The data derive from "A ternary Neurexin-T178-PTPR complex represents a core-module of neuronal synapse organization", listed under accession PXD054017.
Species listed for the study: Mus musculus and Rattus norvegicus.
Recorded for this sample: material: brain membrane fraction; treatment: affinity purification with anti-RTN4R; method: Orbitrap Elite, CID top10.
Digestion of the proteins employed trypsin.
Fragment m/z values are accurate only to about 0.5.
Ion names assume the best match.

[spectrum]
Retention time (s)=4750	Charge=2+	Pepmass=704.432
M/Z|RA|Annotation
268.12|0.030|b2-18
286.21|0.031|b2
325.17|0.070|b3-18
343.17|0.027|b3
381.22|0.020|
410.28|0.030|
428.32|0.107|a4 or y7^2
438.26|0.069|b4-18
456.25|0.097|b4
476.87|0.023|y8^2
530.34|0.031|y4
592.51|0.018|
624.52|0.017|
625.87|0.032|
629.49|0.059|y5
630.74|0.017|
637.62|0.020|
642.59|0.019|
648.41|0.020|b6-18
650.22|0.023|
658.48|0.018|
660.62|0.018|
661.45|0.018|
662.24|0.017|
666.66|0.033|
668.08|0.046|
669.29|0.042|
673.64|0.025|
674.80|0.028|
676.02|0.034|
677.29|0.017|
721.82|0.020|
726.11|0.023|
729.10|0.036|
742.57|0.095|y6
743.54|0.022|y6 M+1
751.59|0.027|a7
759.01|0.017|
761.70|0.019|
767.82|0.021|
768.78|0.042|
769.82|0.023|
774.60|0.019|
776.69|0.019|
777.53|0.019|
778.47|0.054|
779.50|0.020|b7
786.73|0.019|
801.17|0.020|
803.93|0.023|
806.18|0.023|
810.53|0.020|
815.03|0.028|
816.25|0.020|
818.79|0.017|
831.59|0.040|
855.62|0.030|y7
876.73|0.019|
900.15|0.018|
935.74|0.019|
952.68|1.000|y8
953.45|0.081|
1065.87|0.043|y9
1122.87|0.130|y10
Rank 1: (+27.99)-EKGLPILVELLR
Probability: 0.85
Chemical formula: C65H114N16O18; Cleavages seen: 7 of 11; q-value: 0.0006; Observed mass: 1406.849 Da; Residues whose order the peaks leave open: E1-K2, E9-R12